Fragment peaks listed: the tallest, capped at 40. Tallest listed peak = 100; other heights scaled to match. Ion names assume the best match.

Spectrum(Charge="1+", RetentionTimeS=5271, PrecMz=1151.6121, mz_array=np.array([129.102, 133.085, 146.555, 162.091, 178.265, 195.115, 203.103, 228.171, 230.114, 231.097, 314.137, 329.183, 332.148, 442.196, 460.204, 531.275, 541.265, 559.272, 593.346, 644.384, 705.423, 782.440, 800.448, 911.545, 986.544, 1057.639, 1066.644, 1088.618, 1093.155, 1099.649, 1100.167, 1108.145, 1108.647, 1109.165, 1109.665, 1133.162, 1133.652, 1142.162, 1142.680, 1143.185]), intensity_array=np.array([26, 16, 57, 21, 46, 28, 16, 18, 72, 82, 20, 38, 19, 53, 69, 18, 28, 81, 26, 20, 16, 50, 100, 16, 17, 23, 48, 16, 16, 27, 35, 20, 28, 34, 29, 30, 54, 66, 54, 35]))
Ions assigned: a2 (203.103), b2 (231.097), int. TQV (329.183), b3 (332.148), b4-H2O (442.196), b4 (460.204), a5 (531.275), b5-H2O (541.265), b5 (559.272), y4 (593.346), b7-H2O (782.440), b7 (800.448)
Proposed sequence: TETQVKIWF
Probability correct: 99%
Mods: none
Elemental formula: C55H82N12O15
Mass error: +2.2 ppm
Share of listed intensity explained: 40%
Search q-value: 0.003
Neutral mass: 1150.605 Da

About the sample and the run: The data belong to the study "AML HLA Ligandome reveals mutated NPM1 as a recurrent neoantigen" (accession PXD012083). Sample origin: Homo sapiens. Sample conditions: clinical group: acute myeloid leukemia; extract: HLA-bound peptides (immunoprecipitation). The workflow contained no protease digestion step. Fragmentation was done with HCD.